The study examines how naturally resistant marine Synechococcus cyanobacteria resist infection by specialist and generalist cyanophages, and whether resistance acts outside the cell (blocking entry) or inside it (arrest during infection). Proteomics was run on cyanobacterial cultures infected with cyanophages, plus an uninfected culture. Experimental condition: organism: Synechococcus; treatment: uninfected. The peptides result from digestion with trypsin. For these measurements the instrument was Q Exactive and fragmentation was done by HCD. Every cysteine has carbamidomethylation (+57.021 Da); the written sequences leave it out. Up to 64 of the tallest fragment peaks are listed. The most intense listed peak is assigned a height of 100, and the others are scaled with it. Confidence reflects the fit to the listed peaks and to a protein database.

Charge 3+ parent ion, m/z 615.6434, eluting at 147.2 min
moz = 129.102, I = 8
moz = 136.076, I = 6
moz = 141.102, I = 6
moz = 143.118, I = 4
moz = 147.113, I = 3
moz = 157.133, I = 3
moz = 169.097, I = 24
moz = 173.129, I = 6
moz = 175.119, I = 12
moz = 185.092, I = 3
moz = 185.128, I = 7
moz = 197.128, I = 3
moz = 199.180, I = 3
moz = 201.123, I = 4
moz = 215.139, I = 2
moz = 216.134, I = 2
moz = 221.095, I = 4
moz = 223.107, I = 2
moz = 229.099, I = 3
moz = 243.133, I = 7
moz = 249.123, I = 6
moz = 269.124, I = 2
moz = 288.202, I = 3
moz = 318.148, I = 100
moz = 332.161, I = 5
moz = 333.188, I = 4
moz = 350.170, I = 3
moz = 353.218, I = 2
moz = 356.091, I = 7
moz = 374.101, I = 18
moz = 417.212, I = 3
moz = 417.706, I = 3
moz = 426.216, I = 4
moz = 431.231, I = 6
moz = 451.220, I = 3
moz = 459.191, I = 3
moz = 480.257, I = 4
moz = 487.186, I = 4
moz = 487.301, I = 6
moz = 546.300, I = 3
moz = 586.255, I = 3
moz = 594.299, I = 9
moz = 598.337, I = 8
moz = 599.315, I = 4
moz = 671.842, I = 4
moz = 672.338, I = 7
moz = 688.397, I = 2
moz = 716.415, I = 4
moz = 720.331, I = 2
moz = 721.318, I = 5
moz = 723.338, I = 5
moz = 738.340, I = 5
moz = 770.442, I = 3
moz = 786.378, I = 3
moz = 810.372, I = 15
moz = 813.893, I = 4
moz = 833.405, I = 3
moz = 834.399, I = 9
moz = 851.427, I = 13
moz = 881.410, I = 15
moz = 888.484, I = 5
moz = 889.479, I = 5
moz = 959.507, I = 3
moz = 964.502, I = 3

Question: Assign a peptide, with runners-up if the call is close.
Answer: QETHLELIASENFASR 0.99

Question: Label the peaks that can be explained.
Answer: 881.41 [y8], 810.37 [y7], 851.43 [b7], 175.12 [y1], 594.30 [y5], 834.40 [b7-NH3], 723.34 [y6], 738.34 [b6], 721.32 [b6-NH3], 480.26 [y4], 426.22 [b7²⁺], 333.19 [y3], 417.21 [b7-H2O²⁺], 833.41 [b7-H2O], 964.50 [b8], 417.71 [b7-NH3²⁺], 720.33 [b6-H2O]

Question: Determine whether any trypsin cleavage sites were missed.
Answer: No missed cleavages.

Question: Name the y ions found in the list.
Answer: y1, y3, y4, y5, y6, y7 and y8.

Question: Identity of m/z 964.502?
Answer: The peak at m/z 964.502 is b8: the first 8 residues (QETHLELI), charge 1+.